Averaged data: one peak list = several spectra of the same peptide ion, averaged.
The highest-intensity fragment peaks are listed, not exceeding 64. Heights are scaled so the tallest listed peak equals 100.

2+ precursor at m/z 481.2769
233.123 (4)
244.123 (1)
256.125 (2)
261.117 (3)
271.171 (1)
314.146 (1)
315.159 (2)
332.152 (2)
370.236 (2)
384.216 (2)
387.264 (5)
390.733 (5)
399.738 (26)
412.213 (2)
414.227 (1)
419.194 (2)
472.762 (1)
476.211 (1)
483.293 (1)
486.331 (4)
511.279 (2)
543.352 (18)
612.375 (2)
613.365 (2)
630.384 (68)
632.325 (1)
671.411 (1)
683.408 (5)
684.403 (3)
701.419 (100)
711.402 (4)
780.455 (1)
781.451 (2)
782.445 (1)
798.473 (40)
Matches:
1) YPASGVVLR, probability 0.99
Modifications: none | Formula: C44H72N12O12 | Theoretical neutral mass: 960.5393 Da | Intensity explained: 96% | Residues the ladder does not order: V7-R9
Interpreted peaks: a2 = 233.12, int(SGV) = 244.12, int(PAS) = 256.13, b2 = 261.12, y2-NH3 = 271.17, b3-H2O = 314.15, int(ASGV) = 315.16, b3 = 332.15, y3-NH3 = 370.24, y3 = 387.26, y8-H2O++ = 390.73, y8++ = 399.74, int(PASGV) = 412.21, p-NH3++ = 472.76, b5 = 476.21, y4 = 486.33, int(PASGVV) = 511.28, y5 = 543.35, y6-H2O = 612.38, y6-NH3 = 613.37, y6 = 630.38, y7-H2O = 683.41, y7-NH3 = 684.40, y7 = 701.42, y8-H2O = 780.46, y8-NH3 = 781.45, y8-NH3 iso1 = 782.45, y8 = 798.47

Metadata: The sample derives from Zea mays. The peptide ions were fragmented by CID.